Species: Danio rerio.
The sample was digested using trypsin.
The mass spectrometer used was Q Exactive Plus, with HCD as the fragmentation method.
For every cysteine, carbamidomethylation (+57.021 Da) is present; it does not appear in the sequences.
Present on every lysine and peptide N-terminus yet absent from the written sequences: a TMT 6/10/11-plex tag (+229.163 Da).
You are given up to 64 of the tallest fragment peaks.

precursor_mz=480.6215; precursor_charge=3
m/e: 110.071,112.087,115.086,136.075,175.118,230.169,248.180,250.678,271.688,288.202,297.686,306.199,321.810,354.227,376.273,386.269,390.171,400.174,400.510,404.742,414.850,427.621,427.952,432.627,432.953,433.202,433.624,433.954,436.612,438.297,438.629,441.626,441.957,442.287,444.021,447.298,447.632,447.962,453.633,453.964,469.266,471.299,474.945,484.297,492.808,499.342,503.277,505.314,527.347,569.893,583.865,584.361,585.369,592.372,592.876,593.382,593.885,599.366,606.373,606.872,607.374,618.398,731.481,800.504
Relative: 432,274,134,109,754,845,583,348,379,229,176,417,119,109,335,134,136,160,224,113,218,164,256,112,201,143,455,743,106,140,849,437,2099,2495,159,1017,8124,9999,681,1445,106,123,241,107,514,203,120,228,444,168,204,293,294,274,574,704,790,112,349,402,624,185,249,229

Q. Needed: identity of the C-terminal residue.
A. The residue is lysine (K).

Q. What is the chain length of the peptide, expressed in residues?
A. It contains 7 residues.

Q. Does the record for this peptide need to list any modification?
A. Yes (phosphorylation on S3).

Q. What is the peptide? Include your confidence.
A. {"RRS[+79.9663]ILEK": 0.99}

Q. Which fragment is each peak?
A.
p-H3PO4 3+: 447.962
tag ion: 230.169
b3-H3PO4 2+: 306.199
b2 2+: 271.688
y1: 376.273
R-NH3 immonium: 112.087
y4: 731.481
p-NH3 3+: 474.945
y5-H3PO4: 800.504
y2: 505.314
y3: 618.398
b1: 386.269

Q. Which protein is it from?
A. FYVE, RhoGEF and PH domain-containing protein 1 isoform X1 (fgd1, A0A8N7T6X2), residues 852 to 858.